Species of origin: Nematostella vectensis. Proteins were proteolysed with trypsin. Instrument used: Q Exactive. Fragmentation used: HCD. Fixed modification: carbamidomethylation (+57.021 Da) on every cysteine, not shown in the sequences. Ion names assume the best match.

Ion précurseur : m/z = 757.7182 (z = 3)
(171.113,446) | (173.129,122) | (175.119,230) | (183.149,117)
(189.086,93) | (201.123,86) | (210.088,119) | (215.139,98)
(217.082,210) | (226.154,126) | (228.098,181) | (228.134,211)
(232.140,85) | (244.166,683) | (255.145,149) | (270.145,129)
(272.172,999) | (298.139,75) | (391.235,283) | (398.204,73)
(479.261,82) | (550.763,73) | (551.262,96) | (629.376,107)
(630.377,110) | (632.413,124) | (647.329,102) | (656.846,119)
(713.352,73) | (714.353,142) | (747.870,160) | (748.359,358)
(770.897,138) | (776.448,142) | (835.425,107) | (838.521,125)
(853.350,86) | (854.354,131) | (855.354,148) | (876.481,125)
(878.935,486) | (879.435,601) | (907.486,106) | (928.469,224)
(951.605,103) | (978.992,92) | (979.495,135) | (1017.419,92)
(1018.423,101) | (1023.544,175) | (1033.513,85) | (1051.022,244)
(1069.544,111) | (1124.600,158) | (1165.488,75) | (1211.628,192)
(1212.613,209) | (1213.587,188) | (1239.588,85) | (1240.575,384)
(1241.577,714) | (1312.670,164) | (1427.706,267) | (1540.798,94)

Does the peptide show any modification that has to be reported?
No.

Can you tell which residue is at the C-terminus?
Lysine, i.e. K.

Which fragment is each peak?
y2 (244.166) | y15^2 M+1 (879.435) | y15^2 (878.935) | b2 (171.113) | y3 (391.235) | y12 (1427.706) | y19^2 (1051.022) | y16^2 (928.469) | b3 (228.134) | y10 (1211.628) | y8 (1023.544) | y11 (1312.670) | y9 (1124.600) | y12^2 (714.353) | y13^2 (770.897) | y17^2 M+1 (979.495) | y2-H2O (226.154) | y7 (876.481) | y5 (632.413) | y11^2 (656.846) | y14^2 (835.425) | y13 (1540.798) | y17^2 (978.992) | b8-H2O (713.352) | b5-H2O (398.204)

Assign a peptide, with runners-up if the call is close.
1) GLGSTVSEIDTSTFEDKIFPK: 99%

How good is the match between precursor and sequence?
The deviation from the calculated m/z of 757.7179 is +0.4 ppm.

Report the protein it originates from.
Isochorismatase-like domain-containing protein (NEMVEDRAFT_v1g165649, A7S2I8), residues 62 to 82.